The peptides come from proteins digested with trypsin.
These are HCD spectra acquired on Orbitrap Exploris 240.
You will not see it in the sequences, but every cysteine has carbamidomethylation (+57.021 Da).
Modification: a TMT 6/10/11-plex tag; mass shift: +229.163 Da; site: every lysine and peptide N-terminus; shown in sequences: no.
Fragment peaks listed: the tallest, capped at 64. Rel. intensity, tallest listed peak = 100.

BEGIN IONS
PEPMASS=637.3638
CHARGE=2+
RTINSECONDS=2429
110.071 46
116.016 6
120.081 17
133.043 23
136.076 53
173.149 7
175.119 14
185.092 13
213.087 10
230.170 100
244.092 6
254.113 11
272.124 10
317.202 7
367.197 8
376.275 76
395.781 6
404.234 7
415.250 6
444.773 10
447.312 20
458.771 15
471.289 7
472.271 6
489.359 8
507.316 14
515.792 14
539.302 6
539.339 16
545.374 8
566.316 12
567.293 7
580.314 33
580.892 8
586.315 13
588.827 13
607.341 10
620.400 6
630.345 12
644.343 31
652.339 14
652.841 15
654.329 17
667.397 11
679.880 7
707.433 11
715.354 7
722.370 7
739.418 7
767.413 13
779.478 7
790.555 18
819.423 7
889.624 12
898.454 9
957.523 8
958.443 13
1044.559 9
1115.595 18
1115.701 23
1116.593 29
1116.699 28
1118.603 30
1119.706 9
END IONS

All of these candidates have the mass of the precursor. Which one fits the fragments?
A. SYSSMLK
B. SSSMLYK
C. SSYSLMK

Candidate C: SSYSLMK.

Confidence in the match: firm
Fragment assignments: 376.275 y1, 507.316 y2, 620.400 y3, 707.433 y4, 957.523 y6, 317.202 b1, 404.234 b2, 567.293 b3, 654.329 b4, 767.413 b5, 898.454 b6, 539.302 a3, 739.418 a5, 136.076 imm(Y), 230.170 tag ion